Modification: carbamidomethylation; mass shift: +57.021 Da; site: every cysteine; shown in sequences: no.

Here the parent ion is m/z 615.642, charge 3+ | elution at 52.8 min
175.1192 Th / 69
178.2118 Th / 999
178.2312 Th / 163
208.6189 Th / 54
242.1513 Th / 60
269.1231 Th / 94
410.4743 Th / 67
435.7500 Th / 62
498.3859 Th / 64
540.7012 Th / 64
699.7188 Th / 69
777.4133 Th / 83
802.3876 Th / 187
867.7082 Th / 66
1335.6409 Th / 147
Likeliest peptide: IQPGNPSCTLSLK(gg)CR (0.90)
Modifications: a diglycine remnant of ubiquitin on K13; Calculated mass: 1843.9033 Da; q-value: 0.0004; Order not fixed by the main ion series: I1-Q2, P3-N5, P6-L10, S11-C14
Annotation: 175.12 -> y1, 242.15 -> b2, 269.12 -> internal PGN, 777.41 -> y5, 802.39 -> y13^2, 1335.64 -> y10

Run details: Sample source (organism): Homo sapiens. Sample details: strain: HEK293T; material: cells; genotype: mysterin RING finger mutant (H4014N) overexpression; extract: K-ε-GG ubiquitin remnant peptide enrichment. Proteolytic enzyme: trypsin. The measurements used Orbitrap Fusion Lumos as the mass spectrometer and HCD for fragmentation.